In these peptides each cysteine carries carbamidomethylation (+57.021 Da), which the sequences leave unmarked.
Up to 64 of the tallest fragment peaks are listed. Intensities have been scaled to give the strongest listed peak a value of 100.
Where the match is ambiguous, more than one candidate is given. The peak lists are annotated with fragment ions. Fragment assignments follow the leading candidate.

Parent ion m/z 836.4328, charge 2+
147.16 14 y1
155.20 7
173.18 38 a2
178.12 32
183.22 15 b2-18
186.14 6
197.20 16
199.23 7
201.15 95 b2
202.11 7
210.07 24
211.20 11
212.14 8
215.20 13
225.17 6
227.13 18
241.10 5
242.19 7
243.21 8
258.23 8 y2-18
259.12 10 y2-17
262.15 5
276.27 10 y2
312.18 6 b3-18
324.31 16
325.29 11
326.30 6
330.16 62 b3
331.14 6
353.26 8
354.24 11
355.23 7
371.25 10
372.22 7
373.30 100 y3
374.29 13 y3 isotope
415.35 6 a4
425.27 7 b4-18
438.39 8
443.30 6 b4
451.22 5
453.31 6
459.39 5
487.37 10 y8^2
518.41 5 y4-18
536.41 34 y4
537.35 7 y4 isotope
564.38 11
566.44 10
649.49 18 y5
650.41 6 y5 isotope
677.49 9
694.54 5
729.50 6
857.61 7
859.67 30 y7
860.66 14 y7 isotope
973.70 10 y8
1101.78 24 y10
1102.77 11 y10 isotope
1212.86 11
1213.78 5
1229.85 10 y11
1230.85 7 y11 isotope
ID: AEEIQGANPILYPEK (99%)
Modifications: none | Monoisotopic mass: 1670.8516 Da | Matched intensity: 62% | Backbone bonds with an ion: 11 of 14 | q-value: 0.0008 | Measured neutral mass: 1670.851 Da | Cleavage: one end was not made by the enzyme | Order not shown by the fragments: A1-E2, G6-A7, P9-I10

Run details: Enzymatic digestion was performed using trypsin. Note that fragmentation was by HCD. MS2 resolution: low (0.5 m/z tolerance).